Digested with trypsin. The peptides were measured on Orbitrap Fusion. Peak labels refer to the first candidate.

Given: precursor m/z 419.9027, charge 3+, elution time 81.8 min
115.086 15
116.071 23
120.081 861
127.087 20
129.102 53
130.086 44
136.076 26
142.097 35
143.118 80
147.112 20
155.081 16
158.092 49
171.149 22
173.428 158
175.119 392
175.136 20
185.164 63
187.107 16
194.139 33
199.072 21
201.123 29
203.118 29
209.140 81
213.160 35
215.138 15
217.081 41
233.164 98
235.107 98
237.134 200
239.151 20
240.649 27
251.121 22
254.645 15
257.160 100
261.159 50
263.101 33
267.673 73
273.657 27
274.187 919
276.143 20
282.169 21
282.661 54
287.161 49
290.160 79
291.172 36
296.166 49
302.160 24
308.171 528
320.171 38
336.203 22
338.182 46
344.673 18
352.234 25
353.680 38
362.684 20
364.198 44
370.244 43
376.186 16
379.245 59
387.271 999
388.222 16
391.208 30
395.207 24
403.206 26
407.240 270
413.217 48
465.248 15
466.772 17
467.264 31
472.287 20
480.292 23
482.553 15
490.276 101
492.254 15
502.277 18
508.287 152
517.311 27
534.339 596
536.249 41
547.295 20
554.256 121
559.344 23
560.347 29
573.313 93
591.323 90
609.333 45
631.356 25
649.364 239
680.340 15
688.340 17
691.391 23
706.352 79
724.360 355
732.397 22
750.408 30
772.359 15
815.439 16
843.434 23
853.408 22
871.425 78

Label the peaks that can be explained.
175.119 (y1+), 274.187 (y2+), 387.271 (y3+), 194.139 (y3++), 534.339 (y4+), 267.673 (y4++), 649.364 (y5+), 750.408 (y6+), 308.171 (b3+), 407.240 (b4+), 508.287 (b5+), 254.645 (b5++), 609.333 (b6+), 724.360 (b7+), 362.684 (b7++), 871.425 (b8+), 158.092 (y1-NH3+), 257.160 (y2-NH3+), 370.244 (y3-NH3+), 517.311 (y4-NH3+), 631.356 (y5-H2O+), 732.397 (y6-H2O+), 290.160 (b3-H2O+), 490.276 (b5-H2O+), 591.323 (b6-H2O+), 296.166 (b6-H2O++), 706.352 (b7-H2O+), 353.680 (b7-H2O++), 143.118 (a2+), 379.245 (a4+), 480.292 (a5+), 843.434 (a8+), 185.164 (int LV-CO), 199.072 (int TD-H2O), 201.123 (int VT), 209.140 (int VH-CO), 213.160 (int LV), 217.081 (int TD), 233.164 (int FL-CO), 235.107 (int DF-CO), 237.134 (int VH), 261.159 (int FL), 263.101 (int DF), 320.171 (int HVT-H2O), 336.203 (int VHV), 338.182 (int HVT), 376.186 (int DFL), 120.081 (immonium F)

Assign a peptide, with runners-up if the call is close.
#1 AVHVTTDFLVR, probability 0.99

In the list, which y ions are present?
y1, y2, y3, y4, y5 and y6.

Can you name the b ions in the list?
b3, b4, b5, b6, b7 and b8.